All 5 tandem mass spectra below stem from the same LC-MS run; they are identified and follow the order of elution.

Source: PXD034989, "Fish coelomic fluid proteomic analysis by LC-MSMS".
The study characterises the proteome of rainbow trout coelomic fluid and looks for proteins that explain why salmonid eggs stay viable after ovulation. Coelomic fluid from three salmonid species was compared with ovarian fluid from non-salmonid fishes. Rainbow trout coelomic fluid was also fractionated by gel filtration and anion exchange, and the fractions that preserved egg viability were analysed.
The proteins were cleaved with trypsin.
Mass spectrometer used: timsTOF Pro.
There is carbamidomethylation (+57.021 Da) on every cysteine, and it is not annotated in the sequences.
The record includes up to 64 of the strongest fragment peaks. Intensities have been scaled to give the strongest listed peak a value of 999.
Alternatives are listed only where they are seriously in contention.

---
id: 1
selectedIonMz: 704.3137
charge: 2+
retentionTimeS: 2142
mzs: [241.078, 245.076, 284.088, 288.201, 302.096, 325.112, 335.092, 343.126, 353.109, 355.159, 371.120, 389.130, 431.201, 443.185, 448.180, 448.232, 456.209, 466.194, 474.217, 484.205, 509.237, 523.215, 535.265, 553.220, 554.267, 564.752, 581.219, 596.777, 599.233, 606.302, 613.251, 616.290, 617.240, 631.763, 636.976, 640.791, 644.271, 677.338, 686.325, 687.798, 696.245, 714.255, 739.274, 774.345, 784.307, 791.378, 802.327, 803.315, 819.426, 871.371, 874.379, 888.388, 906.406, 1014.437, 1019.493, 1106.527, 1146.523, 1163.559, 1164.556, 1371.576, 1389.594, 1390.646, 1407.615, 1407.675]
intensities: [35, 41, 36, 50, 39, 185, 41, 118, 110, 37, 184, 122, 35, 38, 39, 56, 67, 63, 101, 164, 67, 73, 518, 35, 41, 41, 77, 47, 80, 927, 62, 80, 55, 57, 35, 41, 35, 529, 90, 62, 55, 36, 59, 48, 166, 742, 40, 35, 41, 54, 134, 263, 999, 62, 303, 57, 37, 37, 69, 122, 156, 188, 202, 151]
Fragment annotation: 288.20 y2 | 448.23 y3 | 535.27 y4 | 606.30 y5 | 677.34 y6 | 791.38 y7 | 906.41 y8 | 1019.49 y9 | 1106.53 y10 | 1163.56 y11 | 245.08 b2 | 302.10 b3 | 389.13 b4 | 617.24 b6 | 802.33 b8 | 431.20 y3-NH3 | 774.35 y7-NH3 | 888.39 y8-H2O | 1146.52 y11-NH3 | 284.09 b3-H2O | 371.12 b4-H2O | 484.21 b5-H2O | 599.23 b6-H2O | 714.26 b7-NH3 | 784.31 b8-H2O | 1407.62 parent
Peptide call: EDGSLDNAASCLR
Est. probability: 99%

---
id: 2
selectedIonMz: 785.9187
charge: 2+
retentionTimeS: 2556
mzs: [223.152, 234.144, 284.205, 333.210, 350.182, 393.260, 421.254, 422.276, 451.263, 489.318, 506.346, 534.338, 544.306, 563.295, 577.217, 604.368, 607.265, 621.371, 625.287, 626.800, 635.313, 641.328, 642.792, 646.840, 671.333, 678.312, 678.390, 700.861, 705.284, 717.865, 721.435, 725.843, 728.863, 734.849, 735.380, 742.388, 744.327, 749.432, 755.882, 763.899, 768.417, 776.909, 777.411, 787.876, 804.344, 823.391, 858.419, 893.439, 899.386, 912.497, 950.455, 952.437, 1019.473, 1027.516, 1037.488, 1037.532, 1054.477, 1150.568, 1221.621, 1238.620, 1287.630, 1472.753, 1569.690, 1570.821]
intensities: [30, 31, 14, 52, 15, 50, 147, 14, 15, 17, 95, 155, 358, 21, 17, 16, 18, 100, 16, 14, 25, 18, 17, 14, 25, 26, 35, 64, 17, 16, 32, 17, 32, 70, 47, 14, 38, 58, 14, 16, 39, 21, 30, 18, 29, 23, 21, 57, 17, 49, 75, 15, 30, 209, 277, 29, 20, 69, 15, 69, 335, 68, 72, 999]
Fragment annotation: 234.14 y2 | 333.21 y3 | 544.31 y5 | 893.44 y8 | 950.46 y9 | 1037.49 y10 | 1150.57 y11 | 1287.63 y12 | 700.86 y13 2+ | 421.25 b4 | 534.34 b5 | 621.37 b6 | 678.39 b7 | 749.43 b8 | 912.50 b9 | 1027.52 b10 | 1238.62 b12 | 641.33 y6-H2O | 1019.47 y10-H2O | 635.31 y12-H2O 2+ | 393.26 a4 | 506.35 a5 | 721.44 a8 | 776.91 parent-H2O 2+ | 1570.82 parent | 451.26 int(IHLS) | 777.41 parent-H2O 2+ M+1
Peptide call: VAIHLSGAYDPNVSK
Est. probability: 99%

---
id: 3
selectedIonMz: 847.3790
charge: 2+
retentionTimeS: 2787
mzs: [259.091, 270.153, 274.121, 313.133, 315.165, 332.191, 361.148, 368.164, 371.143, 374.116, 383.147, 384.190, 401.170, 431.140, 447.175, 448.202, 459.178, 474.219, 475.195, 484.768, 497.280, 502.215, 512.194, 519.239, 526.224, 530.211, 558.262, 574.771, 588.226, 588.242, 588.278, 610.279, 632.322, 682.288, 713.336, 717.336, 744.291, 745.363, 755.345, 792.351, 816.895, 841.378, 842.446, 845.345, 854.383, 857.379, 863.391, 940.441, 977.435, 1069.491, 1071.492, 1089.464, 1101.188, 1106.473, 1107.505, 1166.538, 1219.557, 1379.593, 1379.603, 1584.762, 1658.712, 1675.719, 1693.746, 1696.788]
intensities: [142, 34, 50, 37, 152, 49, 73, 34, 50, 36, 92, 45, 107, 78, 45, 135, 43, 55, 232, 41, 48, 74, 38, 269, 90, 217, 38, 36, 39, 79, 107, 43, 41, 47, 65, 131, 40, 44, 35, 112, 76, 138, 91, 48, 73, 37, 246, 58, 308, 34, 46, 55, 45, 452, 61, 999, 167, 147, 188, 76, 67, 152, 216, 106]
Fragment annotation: 448.20 y4 | 519.24 y5 | 632.32 y6 | 792.35 y7 | 863.39 y8 | 977.44 y9 | 1106.47 y10 | 1219.56 y11 | 610.28 y11 2+ | 1379.59 y12 | 315.17 b3 | 475.20 b4 | 588.28 b5 | 502.22 y5-NH3 | 1693.75 parent
Peptide call: NSLCIENACIAADDK
Est. probability: 99%

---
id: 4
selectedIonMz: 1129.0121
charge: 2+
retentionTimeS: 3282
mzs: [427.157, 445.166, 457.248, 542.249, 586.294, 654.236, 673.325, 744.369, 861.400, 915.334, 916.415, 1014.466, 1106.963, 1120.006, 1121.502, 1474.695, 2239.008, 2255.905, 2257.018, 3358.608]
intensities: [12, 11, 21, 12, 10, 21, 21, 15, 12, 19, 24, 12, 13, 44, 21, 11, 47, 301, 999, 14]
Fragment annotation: 457.25 y4 | 586.29 y5 | 673.33 y6 | 744.37 y7 | 916.42 y9 | 445.17 b4 | 427.16 b4-H2O | 654.24 b6-NH3 | 1120.01 parent-H2O 2+ | 2257.02 parent
Peptide call: QNSDPEITELDVGDASEPQGR
Est. probability: 90%

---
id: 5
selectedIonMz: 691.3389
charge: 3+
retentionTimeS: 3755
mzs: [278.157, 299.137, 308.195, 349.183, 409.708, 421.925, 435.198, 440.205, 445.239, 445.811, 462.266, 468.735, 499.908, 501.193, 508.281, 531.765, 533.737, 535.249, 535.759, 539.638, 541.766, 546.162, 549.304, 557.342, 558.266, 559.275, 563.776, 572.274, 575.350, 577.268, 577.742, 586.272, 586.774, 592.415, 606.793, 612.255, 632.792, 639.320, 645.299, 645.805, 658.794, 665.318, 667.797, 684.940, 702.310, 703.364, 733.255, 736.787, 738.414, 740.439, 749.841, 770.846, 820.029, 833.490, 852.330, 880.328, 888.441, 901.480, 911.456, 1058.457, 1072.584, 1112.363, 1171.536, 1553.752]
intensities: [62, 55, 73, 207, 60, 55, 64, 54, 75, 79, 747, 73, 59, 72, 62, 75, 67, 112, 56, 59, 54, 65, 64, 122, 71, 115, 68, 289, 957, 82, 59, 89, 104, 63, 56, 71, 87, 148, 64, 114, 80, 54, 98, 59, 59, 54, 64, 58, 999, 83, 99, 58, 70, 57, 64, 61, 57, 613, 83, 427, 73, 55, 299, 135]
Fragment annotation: 349.18 y3 | 462.27 y4 | 575.35 y5 | 738.41 y6 | 901.48 y7 | 558.27 b4 | 1058.46 b9 | 1171.54 b10 | 586.27 b10 2+ | 667.80 b11 2+ | 445.24 y4-NH3 | 557.34 y5-H2O | 639.32 b5-H2O | 577.27 b10-H2O 2+ | 658.79 b11-H2O 2+ | 586.77 b10 2+ M+1
Peptide call: EKYHVNDDGLYYLISSR
Est. probability: 90%